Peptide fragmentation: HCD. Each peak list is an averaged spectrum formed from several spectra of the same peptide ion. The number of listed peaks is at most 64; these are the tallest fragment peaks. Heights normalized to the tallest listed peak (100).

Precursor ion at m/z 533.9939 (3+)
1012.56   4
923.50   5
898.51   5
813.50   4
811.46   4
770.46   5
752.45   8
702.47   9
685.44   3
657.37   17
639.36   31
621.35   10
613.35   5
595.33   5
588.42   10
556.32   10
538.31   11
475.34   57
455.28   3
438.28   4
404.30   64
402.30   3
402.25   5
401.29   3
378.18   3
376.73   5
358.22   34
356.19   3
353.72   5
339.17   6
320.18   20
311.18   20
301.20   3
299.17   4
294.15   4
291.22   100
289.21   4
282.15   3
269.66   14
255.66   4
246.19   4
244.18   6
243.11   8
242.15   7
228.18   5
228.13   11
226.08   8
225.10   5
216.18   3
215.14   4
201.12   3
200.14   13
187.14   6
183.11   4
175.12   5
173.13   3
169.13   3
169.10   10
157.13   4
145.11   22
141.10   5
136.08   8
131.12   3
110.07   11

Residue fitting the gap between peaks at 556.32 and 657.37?
The spacing comes out at 101.05. That corresponds to threonine (T), residue mass 101.05.

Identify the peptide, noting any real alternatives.
[iTRAQ4plex]-VNPTTLQNLALK[iTRAQ4plex]
ID confidence: 0.99

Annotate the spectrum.
291.22 y_1 | 404.30 y_2 | 475.34 y_3 | 588.42 y_4 | 702.47 y_5 | 244.18 b_1 | 358.22 b_2 | 455.28 b_3 | 556.32 b_4 | 657.37 b_5 | 770.46 b_6 | 898.51 b_7 | 1012.56 b_8 | 685.44 y_5-NH3 | 813.50 y_6-NH3 | 538.31 b_4-H2O | 639.36 b_5-H2O | 752.45 b_6-H2O | 216.18 a_1 | 187.14 TL-CO internal | 200.14 NL-CO internal | 215.14 TL internal | 228.13 NL internal | 242.15 LQ internal | 243.11 QN internal | 299.17 NLA internal | 356.19 LQN internal | 145.11 intact tag

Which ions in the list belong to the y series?
y1, y2, y3, y4 and y5.

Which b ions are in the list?
b1, b2, b3, b4, b5, b6, b7 and b8.